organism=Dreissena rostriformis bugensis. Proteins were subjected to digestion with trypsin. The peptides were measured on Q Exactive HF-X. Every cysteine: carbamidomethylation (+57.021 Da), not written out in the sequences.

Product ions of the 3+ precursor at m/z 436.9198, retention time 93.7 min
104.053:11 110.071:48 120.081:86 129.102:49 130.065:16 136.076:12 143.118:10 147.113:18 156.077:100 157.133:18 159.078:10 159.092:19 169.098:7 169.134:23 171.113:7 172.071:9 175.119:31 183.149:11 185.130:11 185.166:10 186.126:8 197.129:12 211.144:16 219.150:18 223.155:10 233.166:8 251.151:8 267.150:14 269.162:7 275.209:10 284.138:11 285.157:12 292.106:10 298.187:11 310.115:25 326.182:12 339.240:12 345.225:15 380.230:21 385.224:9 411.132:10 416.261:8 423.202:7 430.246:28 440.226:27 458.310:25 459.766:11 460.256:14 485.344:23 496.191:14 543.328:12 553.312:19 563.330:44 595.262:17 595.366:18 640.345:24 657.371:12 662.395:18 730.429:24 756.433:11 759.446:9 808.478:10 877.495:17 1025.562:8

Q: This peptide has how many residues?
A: 12 residues long.

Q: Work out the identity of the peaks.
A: y1 (156.077), y2 (269.162), y3 (326.182), y4 (440.226), y5 (553.312), b2 (186.126), b4 (430.246), b5 (543.328), b6 (657.371), b7 (756.433), y2-H2O (251.151), y4-NH3 (423.202), b2-NH3 (169.098), b6-NH3 (640.345), int. LNG (285.157), imm H (110.071), imm F (120.081)

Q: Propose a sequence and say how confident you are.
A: KGPFLNVLNGIH
Estimated confidence: very strong
Lower-ranked matches: none close

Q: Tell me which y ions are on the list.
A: y1, y2, y3, y4 and y5.

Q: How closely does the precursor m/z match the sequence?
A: theoretical_mz=436.9189; error=+2.0 ppm.

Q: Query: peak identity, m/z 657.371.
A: m/z 657.371 represents b6, namely the first 6 residues (KGPFLN), charge 1+.